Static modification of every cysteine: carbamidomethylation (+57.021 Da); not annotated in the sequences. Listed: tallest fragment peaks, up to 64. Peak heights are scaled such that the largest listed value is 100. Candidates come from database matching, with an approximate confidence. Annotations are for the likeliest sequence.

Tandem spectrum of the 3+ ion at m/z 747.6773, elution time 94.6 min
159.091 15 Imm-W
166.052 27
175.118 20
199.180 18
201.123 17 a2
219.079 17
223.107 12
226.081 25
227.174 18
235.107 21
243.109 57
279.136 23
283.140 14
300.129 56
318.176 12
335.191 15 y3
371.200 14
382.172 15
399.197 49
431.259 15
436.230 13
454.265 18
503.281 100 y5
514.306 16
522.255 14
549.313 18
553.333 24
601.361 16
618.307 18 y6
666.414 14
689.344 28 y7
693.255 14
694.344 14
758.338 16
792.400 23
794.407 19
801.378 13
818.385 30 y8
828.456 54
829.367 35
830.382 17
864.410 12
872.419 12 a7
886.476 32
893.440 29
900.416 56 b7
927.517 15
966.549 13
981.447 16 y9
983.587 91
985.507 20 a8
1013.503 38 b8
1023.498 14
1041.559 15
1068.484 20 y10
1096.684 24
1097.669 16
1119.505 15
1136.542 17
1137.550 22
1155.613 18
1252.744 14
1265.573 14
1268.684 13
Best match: LDREWEALCSYEADPASTK
Reliability: 99%
Not ruled out: none in contention
Mods: only the fixed ones | Formula: C96H145N25O35S | Backbone bonds with an ion: 9 of 18 | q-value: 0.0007 | Source protein: PTPRN (MEDL_47293, A0A8S3TLW6) | Protein's organism: Mytilus edulis

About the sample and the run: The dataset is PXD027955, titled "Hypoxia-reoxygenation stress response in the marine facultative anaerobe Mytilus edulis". Species: Mytilus edulis. Sample conditions: material: digestive gland mitochondria; extract: phosphoprotein enrichment; treatment: normoxic control. Enzyme: trypsin. Mass spectrometer used: Q Exactive.